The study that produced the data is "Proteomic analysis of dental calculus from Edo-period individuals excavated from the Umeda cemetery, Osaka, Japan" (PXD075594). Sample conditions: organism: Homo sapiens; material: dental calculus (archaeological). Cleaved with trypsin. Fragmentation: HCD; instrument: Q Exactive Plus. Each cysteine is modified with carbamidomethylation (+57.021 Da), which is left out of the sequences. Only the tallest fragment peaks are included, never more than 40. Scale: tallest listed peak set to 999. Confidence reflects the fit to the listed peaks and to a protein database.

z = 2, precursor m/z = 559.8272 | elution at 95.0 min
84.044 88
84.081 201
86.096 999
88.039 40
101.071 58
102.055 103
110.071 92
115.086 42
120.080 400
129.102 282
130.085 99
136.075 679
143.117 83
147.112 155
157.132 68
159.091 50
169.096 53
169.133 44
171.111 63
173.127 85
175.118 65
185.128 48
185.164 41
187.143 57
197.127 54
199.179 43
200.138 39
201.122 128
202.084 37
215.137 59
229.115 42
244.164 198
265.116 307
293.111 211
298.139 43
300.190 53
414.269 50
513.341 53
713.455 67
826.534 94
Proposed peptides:
1. YELTVVGLPK [0.99]
Modified residues: none
Calculated monoisotopic mass: 1117.6383 Da
Mass error: +1.4 ppm
Explained intensity: 78%
Cleavages seen: 6 of 9
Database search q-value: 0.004
Measured neutral mass: 1117.640 Da
Specificity: one end was not made by the enzyme
Order not shown by the fragments: Y1-E2, T4-V5, G7-L8
Peak identities:
m/z 84.044: Imm-E-H2O
m/z 84.081: Imm-K-NH3
m/z 86.096: Imm-L/I
m/z 102.055: Imm-E
m/z 129.102: y1-H2O
m/z 130.085: y1-NH3
m/z 136.075: Imm-Y
m/z 143.117: int GL-CO
m/z 147.112: y1
m/z 171.111: int GL
m/z 173.127: int TV-CO
m/z 187.143: int LT-CO
m/z 197.127: int LT-H2O
m/z 201.122: int TV
m/z 215.137: int LT
m/z 244.164: y2
m/z 265.116: a2
m/z 293.111: b2
m/z 300.190: int TVV
m/z 414.269: y4
m/z 513.341: y5
m/z 713.455: y7
m/z 826.534: y8